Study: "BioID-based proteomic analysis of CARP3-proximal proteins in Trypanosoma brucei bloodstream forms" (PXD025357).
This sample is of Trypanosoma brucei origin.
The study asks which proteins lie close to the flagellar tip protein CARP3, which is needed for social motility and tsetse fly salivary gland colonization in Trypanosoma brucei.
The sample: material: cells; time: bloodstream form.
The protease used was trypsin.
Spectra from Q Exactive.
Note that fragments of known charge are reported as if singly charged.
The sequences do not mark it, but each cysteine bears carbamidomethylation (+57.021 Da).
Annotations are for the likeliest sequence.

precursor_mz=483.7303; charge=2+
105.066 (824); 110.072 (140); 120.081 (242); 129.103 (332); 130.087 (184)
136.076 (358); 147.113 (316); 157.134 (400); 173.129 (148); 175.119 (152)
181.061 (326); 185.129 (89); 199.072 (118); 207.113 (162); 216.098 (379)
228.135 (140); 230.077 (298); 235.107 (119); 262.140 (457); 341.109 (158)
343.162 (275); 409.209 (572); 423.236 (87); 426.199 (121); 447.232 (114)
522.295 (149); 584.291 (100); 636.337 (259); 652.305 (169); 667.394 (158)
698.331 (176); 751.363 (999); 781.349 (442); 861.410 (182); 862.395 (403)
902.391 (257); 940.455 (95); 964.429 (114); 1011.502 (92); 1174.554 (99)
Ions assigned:
F immonium 120.081
y1-H2O 129.103
y1-NH3 130.087
y1 147.113
b2-NH3 199.072
b2 216.098
int NL 228.135
int DN 230.077
y2 262.140
int DNL 343.162
y3 409.209
y4 522.295
y5 636.337
y6 751.363
y7-H2O 861.410
y7-NH3 862.395
ID: SQDNLFDK
Probability: 0.99
Close rivals: none
Modifications: none
Elemental formula: C41H63N11O16
Calculated monoisotopic mass: 965.4454 Da
Error: +0.6 ppm
Intensity explained: 52%
Bond coverage: 6 of 7
Neutral mass: 965.446 Da
Order not shown by the fragments: S1-Q2